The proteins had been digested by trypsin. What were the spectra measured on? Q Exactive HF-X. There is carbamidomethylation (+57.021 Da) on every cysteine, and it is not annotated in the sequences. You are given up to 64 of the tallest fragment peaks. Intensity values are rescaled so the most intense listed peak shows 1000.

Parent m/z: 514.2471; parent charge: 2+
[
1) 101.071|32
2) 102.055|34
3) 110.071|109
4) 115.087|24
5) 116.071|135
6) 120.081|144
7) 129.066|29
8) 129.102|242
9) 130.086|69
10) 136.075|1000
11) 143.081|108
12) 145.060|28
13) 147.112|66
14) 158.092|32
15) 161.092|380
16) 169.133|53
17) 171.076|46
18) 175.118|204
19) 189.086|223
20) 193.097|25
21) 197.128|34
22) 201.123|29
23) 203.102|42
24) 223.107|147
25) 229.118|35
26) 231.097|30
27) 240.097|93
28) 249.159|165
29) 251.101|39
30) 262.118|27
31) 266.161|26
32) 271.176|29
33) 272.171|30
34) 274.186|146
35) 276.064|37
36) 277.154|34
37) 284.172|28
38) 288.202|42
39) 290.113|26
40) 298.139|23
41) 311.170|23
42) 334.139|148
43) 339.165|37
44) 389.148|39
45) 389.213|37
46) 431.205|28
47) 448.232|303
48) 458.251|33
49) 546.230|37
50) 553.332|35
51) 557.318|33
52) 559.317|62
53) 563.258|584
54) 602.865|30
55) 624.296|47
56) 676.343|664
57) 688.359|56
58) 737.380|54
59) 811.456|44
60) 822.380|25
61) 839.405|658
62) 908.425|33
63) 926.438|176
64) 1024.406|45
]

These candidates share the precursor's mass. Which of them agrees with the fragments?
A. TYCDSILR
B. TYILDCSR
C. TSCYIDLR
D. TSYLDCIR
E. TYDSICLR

The answer is D.

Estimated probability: 99%
Fragment assignments: immonium Y (136.075), y5+ (676.343), y6+ (839.405), y4+ (563.258), a2+ (161.092), y3+ (448.232), b2+ (189.086), y1+ (175.118), y7+ (926.438), internal-YL-CO (249.159), b3-H2O+ (334.139), internal-SY-CO (223.107), b2-H2O+ (171.076), y2+ (288.202), internal-LDC (389.148), internal-SY (251.101), internal-DC (276.064), y4-NH3+ (546.230), internal-LD (229.118), internal-YL (277.154), y7-H2O+ (908.425), y1-NH3+ (158.092), y2-NH3+ (271.176), internal-LD-CO (201.123), y3-NH3+ (431.205), y6-NH3+ (822.380)